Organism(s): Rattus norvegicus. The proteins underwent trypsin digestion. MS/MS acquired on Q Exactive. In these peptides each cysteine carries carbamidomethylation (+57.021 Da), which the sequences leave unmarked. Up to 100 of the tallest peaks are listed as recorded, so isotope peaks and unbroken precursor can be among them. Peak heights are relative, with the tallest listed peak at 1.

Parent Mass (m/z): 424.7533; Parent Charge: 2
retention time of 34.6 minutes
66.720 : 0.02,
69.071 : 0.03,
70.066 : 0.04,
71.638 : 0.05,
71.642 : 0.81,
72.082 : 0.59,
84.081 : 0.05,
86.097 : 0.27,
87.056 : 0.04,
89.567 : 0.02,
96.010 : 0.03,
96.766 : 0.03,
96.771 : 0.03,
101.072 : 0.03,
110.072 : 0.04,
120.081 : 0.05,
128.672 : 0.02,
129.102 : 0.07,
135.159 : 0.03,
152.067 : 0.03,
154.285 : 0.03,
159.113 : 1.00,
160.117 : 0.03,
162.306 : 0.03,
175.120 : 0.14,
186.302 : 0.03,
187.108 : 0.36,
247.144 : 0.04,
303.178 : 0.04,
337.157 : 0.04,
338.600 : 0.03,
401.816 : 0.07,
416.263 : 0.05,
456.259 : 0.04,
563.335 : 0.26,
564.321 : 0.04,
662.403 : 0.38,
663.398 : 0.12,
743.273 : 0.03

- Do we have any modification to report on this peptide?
  None to report.

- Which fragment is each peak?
  y1 = 175.120; y2 = 303.178; y3 = 416.263; y4 = 563.335; y5 = 662.403; b2 = 187.108; a2 = 159.113; int VF = 247.144; imm V = 72.082; imm L/I = 86.097; imm Q = 101.072; imm F = 120.081; a2 iso1 = 160.117

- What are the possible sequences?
  SVVFLQR
Conf.: 99%
Alternatives: none in contention

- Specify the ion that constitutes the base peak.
  The peak at m/z 159.113 is the ion a2, which here means the first 2 residues (SV), charge 1+, minus CO.